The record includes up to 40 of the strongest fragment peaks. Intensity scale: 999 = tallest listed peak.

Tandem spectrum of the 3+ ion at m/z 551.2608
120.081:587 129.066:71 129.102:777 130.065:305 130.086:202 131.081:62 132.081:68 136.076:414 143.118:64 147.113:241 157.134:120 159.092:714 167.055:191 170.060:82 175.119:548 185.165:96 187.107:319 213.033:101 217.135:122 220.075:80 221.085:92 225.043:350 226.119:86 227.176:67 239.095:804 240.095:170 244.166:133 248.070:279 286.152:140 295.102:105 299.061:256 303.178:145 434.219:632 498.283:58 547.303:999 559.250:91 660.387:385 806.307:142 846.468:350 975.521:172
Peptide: SC[+57.0215]WDKEWLLMQR
Confidence in the match: 99%
PTMs: carbamidomethylation on C2
Chemical formula: C73H110N20O20S2
Error: -2.5 ppm
Intensity explained: 42%
Cleavages seen: 7 of 11
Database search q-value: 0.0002
Neutral mass: 1650.761 Da
Stretches of unproven order: S1-C2, W3-E6
Fragment annotation:
120.081 587 ?
129.066 71 ?
129.102 777 ?
130.065 305 ?
130.086 202 ?
131.081 62 ?
132.081 68 ?
136.076 414 ?
143.118 64 ?
147.113 241 ?
157.134 120 ?
159.092 714 imm W
167.055 191 ?
170.060 82 ?
175.119 548 y1
185.165 96 ?
187.107 319 ?
213.033 101 ?
217.135 122 ?
220.075 80 a2
221.085 92 ?
225.043 350 ?
226.119 86 ?
227.176 67 internal-LL
239.095 804 ?
240.095 170 ?
244.166 133 ?
248.070 279 b2
286.152 140 y2-NH3
295.102 105 ?
299.061 256 ?
303.178 145 y2
434.219 632 y3
498.283 58 ?
547.303 999 y4
559.250 91 internal-WDKE
660.387 385 y5
806.307 142 ?
846.468 350 y6
975.521 172 ?

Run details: The biological source of the sample is Arabidopsis thaliana. Protease used: trypsin. Note that the instrument was Q Exactive.